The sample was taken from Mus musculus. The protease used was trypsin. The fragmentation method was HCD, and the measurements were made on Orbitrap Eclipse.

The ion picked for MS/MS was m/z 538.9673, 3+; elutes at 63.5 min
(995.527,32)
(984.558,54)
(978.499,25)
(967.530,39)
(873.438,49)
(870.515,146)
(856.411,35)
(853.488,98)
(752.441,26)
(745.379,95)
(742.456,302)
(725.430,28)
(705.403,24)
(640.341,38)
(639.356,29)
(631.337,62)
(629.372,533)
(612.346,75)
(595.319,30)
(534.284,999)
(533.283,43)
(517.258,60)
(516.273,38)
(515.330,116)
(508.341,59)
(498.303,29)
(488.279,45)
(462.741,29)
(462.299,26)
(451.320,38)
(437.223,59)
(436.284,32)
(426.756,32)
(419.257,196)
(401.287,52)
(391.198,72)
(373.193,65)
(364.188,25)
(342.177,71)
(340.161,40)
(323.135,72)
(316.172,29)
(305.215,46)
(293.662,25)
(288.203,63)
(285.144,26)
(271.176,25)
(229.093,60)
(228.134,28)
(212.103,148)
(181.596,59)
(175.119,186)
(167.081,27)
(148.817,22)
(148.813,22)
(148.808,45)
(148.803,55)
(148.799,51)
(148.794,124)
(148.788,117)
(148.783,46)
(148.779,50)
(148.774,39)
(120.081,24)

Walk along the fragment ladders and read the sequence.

The precursor at m/z 538.9673, charge 3+, has a neutral mass of 1613.880 Da.

y ladder from the C-terminus, baseline water + proton = 19.018:
y1 175.119: +156.101 = R
y2 288.203: +113.084 = L/I
y3 401.287: +113.084 = L/I
y4 515.330: +114.043 = N
y5 629.372: +114.042 = N
y6 742.456: +113.084 = L/I
y7 870.515: +128.059 = Q
y8 984.558: +114.043 = N
Last y -> MH+ (whole peptide): 630.33 = tentatively Y + Y, after taking off the terminal +304.21

Reading from the N-terminal end, the b series starts at a proton (1.007):
b1 419.257: +418.250 = N with the terminal +304.21
b2 534.284: +115.027 = D
b3 631.337: +97.053 = P
b4 745.379: +114.042 = N
b5 873.438: +128.059 = Q

Assigned peptide [+304.2071]-NDPNQLNNLIR, theoretical mass 1613.881 Da. Caveat: nothing in these steps tells L from I.

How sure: 99%
Ion assignments: y1 = 175.119; internal PN = 212.103; internal LN = 228.134; internal NN = 229.093; y2-NH3 = 271.176; y2 = 288.203; cleaved tag = 305.215; internal PNQ = 340.161; internal LNN = 342.177; y3 = 401.287; b1 = 419.257; y4-NH3 = 498.303; y4 = 515.330; b2-H2O = 516.273; b2-NH3 = 517.258; b2 = 534.284; y5-NH3 = 612.346; y5 = 629.372; b3 = 631.337; y6-NH3 = 725.430; y6 = 742.456; b4 = 745.379; y7-NH3 = 853.488; b5-NH3 = 856.411; y7 = 870.515; b5 = 873.438; y8-NH3 = 967.530; y8 = 984.558